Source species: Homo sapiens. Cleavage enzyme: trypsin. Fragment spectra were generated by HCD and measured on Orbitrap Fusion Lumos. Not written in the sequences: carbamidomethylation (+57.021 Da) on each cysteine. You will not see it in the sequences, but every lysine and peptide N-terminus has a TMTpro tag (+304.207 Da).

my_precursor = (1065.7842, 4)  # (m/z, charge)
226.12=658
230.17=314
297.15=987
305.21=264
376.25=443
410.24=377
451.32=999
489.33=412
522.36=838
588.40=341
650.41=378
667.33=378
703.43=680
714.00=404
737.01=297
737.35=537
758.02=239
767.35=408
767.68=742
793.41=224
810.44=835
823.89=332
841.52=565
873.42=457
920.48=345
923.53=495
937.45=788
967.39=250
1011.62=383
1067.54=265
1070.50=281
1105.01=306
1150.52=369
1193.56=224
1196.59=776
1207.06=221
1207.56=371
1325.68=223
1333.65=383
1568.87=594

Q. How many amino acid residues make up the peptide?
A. Its length is 32 residues.

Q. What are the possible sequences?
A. AIVDCGFEHPSEVQHECIPQAILGMDVLCQAK - confident

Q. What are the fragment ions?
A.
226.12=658 [int. PQ]
230.17=314 [?]
297.15=987 [int. PQA]
305.21=264 [whole tag]
376.25=443 [b(1)]
410.24=377 [int. IPQA]
451.32=999 [y(1)]
489.33=412 [b(2)]
522.36=838 [y(2)]
588.40=341 [b(3)]
650.41=378 [y(3)]
667.33=378 [b(9)++]
703.43=680 [b(4)]
714.00=404 [b(16)+++]
737.01=297 [?]
737.35=537 [?]
758.02=239 [?]
767.35=408 [b(17)+++]
767.68=742 [b(17)+++ isotope]
793.41=224 [y(4)-NH3]
810.44=835 [y(4)]
823.89=332 [b(12)++]
841.52=565 [?]
873.42=457 [b(13)++]
920.48=345 [b(6)]
923.53=495 [y(5)]
937.45=788 [b(14)++]
967.39=250 [?]
1011.62=383 [?]
1067.54=265 [b(7)]
1070.50=281 [b(16)++]
1105.01=306 [?]
1150.52=369 [b(17)++]
1193.56=224 [?]
1196.59=776 [b(8)]
1207.06=221 [b(18)++]
1207.56=371 [b(18)++ isotope]
1325.68=223 [y(9)]
1333.65=383 [b(9)]
1568.87=594 [?]

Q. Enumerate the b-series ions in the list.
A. b1, b2, b3, b4, b6, b7, b8, b9, b12, b13, b14, b16, b17 and b18.

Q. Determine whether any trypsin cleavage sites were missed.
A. No.